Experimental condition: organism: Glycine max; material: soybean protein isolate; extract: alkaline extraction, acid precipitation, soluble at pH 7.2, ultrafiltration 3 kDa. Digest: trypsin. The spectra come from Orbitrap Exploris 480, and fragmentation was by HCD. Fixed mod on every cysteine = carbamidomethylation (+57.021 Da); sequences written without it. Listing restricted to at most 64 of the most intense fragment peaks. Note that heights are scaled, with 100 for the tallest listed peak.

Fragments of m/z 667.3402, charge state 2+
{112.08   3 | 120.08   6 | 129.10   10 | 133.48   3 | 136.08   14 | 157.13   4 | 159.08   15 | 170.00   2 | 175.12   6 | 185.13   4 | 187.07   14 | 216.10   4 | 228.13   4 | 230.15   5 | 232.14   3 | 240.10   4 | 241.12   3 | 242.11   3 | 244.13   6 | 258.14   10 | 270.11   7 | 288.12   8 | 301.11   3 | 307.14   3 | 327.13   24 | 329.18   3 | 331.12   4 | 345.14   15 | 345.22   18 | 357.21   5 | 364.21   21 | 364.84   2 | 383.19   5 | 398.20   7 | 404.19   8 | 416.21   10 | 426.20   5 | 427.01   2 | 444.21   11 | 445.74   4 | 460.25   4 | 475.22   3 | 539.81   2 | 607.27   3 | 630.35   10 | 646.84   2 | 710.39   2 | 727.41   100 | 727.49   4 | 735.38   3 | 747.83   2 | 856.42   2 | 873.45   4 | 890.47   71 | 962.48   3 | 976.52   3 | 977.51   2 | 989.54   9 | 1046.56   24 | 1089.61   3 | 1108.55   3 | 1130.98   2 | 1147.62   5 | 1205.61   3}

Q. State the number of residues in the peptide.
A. 13 residues.

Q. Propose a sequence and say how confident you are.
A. DATGVYPGIDIGR 99%

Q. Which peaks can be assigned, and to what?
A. imm. Y (136.08), a2+ (159.08), y1+ (175.12), b2+ (187.07), y2+ (232.14), internal TGV (258.14), b3-H2O+ (270.11), b3+ (288.12), b4-H2O+ (327.13), internal ATGV (329.18), b4+ (345.14), y3+ (345.22), y7++ (364.21), internal PGID (383.19), a5+ (416.21), b5-H2O+ (426.20), b5+ (444.21), y8++ (445.74), y4+ (460.25), b6+ (607.27), y6+ (630.35), y7-NH3+ (710.39), y7+ (727.41), b9-H2O+ (856.42), y8-NH3+ (873.45), y8+ (890.47), y9+ (989.54), y10+ (1046.56), y11+ (1147.62)

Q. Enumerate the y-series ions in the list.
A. y1, y2, y3, y4, y6, y7, y8, y9, y10 and y11.

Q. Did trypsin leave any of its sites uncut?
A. No missed cleavages.

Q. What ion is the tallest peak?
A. Identity of m/z 727.41: y7+ - the last 7 residues (PGIDIGR), charge 1+.

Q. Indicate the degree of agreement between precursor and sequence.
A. The expected m/z is 667.3410, making the error -1.1 ppm.